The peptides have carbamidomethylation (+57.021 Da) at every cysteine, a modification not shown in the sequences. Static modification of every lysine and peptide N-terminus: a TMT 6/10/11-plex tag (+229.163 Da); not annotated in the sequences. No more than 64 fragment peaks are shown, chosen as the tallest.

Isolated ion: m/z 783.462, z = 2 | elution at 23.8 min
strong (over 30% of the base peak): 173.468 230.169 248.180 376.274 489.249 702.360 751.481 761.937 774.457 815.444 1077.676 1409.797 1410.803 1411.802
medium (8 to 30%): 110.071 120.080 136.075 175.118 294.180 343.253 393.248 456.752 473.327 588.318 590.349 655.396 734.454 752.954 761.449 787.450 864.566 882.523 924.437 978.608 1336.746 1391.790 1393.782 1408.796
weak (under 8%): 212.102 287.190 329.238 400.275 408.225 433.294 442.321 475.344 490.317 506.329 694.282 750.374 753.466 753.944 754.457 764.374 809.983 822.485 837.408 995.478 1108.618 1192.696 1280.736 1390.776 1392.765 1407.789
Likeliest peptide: GSDVNLPPVVLAR [very strong, 99%]
PTMs: only the fixed ones | Molecular formula: C67[13C]4H121N18[15N]O20 | Calculated mass: 1564.9140 Da | Share of listed intensity explained: 48% | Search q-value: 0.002 | Source protein: Glutamate carboxypeptidase-like protein (CTHT_0040340, G0S9Y6) | Position in protein: 155-167 | Protein's organism: Chaetomium thermophilum | Precursor neutral mass: 1564.909 Da | Termini: one end was not made by the enzyme
Assignments:
y1	175.118
y7	751.481
y8	864.566
y9	978.608
y10	1077.676
y11	1192.696
b1	287.190
b3	489.249
b4	588.318
b5	702.360
b6	815.444
b9	1108.618
y7-NH3	734.454
a6	787.450
precursor-H2O(2+)	774.457
int(PPV)	294.180
int(PPVV)	393.248
int(PPVVL)	506.329
whole tag	230.169

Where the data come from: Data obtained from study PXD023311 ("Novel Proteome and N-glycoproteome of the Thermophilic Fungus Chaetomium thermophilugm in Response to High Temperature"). The sample originates from Thermochaetoides thermophila. Sample details: strain: CGMCC 3.17990; material: mycelium; medium: CCM medium; time: 3 days growth; temperature: 30, 50 and 55 °C mixed in one TMT set; fraction: 11. Enzyme used for proteolysis: trypsin. Mass spectrometer Q Exactive Plus, fragmentation HCD.